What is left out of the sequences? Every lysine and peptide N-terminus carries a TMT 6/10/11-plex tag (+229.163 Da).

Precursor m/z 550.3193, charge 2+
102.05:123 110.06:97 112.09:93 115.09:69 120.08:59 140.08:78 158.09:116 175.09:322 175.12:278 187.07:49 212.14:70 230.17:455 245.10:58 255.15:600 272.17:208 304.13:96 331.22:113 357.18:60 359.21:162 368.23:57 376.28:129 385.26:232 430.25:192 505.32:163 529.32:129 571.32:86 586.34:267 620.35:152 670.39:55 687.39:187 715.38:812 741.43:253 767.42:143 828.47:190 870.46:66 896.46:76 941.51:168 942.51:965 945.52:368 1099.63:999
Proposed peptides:
1. EAVGELPR (very high)
Mods: only the fixed ones
Molecular formula: C45[13C]4H83N12[15N]O15
Calculated monoisotopic mass: 1098.6236 Da
Precursor error: +0.4 ppm
Cleavages seen: 7 of 7
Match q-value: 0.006
Protein: 2',3'-cyclic-nucleotide 3'-phosphodiesterase (Cnp, P16330)
Ions assigned:
y1 175.12
y2 272.17
y3 385.26
y5 571.32
y6 670.39
y7 741.43
b1 359.21
b2 430.25
b3 529.32
b4 586.34
b5 715.38
b6 828.47
y1-NH3 158.09
y2-NH3 255.15
y3-NH3 368.23
a1 331.22
a5 687.39
p 1099.63
internal GE 187.07
internal AVGE 357.18
imm. E 102.05
imm. R-NH3 112.09
cleaved tag 230.17

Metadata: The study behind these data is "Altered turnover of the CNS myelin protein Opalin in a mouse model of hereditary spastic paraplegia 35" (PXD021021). The specimen is from Mus musculus. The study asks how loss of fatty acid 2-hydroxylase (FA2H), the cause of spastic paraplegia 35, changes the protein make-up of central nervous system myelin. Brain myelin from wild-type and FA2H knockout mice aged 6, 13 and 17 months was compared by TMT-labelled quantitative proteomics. Recorded for this sample: material: brain myelin; mixed conditions: wild type and FA2H knockout at 6, 13 and 17 months. The sample was digested using trypsin. Which instrument? LTQ Orbitrap Velos. Processing: isotope clusters collapsed and converted to charge 1; other peaks left as measured.